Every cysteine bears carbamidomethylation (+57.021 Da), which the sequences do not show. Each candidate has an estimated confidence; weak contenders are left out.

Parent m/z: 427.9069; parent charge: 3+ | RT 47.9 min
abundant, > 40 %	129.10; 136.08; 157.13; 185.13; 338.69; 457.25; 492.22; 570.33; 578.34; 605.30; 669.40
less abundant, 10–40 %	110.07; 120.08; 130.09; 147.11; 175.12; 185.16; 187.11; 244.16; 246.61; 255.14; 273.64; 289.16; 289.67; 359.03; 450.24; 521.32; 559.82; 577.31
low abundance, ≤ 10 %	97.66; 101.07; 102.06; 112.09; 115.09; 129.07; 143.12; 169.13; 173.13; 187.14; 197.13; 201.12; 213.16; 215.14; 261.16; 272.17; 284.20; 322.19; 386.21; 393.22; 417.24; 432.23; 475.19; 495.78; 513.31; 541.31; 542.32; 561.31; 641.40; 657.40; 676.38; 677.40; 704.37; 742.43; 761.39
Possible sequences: {"YGRDLVGAFRK": 0.99}
PTMs: none; Elemental formula: C58H92N18O15; Share of listed intensity explained: 42%; Bond coverage: 6 of 10; Stretches of unproven order: G2-D4, A8-R10
What each peak is: 578.34: y5, 136.08: imm(Y), 605.30: b5, 492.22: b4, 129.10: y1-H2O, 120.08: imm(F), 577.31: a5, 147.11: y1, 130.09: y1-NH3, 246.61: b4²⁺, 559.82: y10²⁺, 289.67: y5²⁺, 521.32: y4, 261.16: y4²⁺, 677.40: y6, 561.31: y5-NH3, 676.38: a6, 112.09: imm(R-NH3), 761.39: b7, 704.37: b6, 475.19: b4-NH3, 432.23: internal GAFR

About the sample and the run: Peptides were generated by digestion with trypsin. These are HCD spectra acquired on Q Exactive Plus.